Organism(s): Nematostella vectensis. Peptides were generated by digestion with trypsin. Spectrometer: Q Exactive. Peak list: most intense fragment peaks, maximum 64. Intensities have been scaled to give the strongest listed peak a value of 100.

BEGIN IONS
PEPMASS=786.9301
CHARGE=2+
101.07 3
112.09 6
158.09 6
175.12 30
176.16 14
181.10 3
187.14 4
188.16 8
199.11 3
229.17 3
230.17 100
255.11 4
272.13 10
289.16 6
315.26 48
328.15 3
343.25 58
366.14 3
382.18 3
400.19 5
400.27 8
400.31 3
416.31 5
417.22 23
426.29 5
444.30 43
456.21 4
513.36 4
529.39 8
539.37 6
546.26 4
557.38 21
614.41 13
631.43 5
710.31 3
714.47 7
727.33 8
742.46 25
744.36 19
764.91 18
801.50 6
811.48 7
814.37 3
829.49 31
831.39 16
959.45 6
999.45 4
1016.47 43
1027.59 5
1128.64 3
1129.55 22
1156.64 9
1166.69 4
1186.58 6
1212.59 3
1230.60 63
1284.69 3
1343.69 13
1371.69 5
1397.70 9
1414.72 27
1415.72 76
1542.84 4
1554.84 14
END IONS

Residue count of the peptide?
Residues: 12.

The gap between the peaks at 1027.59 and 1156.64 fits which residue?
With a residue mass of 129.04, glutamate (E) matches the gap of 129.05.

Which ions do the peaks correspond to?
m/z 175.12: y1
m/z 289.16: y2
m/z 417.22: y3
m/z 546.26: y4
m/z 744.36: y6
m/z 831.39: y7
m/z 959.45: y8
m/z 1016.47: y9
m/z 1129.55: y10
m/z 1230.60: y11
m/z 343.25: b1
m/z 444.30: b2
m/z 557.38: b3
m/z 614.41: b4
m/z 742.46: b5
m/z 829.49: b6
m/z 1027.59: b8
m/z 1156.64: b9
m/z 1284.69: b10
m/z 158.09: y1-NH3
m/z 272.13: y2-NH3
m/z 400.19: y3-NH3
m/z 727.33: y6-NH3
m/z 814.37: y7-NH3
m/z 999.45: y9-NH3
m/z 1212.59: y11-H2O
m/z 426.29: b2-H2O
m/z 539.37: b3-H2O
m/z 811.48: b6-H2O
m/z 315.26: a1
m/z 416.31: a2
m/z 529.39: a3
m/z 714.47: a5
m/z 801.50: a6
m/z 1128.64: a9
m/z 181.10: internal PT-H2O
m/z 199.11: internal PT
m/z 328.15: internal PTE
m/z 456.21: internal PTEQ
m/z 101.07: imm(Q)
m/z 112.09: imm(R-NH3)
m/z 230.17: intact tag

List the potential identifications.
[+229.1629]-ITIGQSPTEQNR
Confidence in the match: 0.99
Also possible: nothing close

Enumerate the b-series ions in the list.
b1, b2, b3, b4, b5, b6, b8, b9 and b10.

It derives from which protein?
C-1-tetrahydrofolate synthase, cytoplasmic (NEMVEDRAFT_v1g158170, A7RG51), residues 545 to 556.

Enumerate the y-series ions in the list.
y1, y2, y3, y4, y6, y7, y8, y9, y10 and y11.

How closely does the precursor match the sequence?
Taking 786.9308 as the calculated m/z, the error equals -0.9 ppm.